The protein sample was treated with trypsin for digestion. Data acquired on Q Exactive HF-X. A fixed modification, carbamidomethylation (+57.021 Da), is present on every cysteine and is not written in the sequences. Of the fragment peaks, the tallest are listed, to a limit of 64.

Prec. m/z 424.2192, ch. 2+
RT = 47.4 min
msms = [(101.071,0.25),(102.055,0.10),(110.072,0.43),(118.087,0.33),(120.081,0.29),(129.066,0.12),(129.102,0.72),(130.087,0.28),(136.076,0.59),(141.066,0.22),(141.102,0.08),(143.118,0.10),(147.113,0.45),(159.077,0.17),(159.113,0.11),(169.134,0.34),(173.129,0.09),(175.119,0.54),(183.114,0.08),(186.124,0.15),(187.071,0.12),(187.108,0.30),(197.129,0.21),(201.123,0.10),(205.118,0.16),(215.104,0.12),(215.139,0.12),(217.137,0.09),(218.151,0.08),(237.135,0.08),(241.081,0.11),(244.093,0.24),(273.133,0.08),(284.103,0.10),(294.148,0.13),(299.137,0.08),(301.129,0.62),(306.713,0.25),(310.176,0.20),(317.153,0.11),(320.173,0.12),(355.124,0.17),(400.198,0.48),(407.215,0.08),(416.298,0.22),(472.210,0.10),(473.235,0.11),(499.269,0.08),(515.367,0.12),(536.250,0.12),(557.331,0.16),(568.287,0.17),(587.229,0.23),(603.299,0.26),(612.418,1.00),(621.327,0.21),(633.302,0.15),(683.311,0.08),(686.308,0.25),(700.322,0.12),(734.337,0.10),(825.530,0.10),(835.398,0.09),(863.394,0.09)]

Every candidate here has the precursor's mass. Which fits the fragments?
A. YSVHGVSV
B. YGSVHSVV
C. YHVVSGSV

C, YHVVSGSV. b and y ion matches: 2 for A, 1 for B and 5 for C.

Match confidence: high, 98%
What each peak is: 118.087 is y1 | 205.118 is y2 | 301.129 is b2 | 400.198 is b3 | 499.269 is b4 | 187.108 is y2-H2O | 568.287 is b5-H2O | 273.133 is a2 | 110.072 is H immonium | 136.076 is Y immonium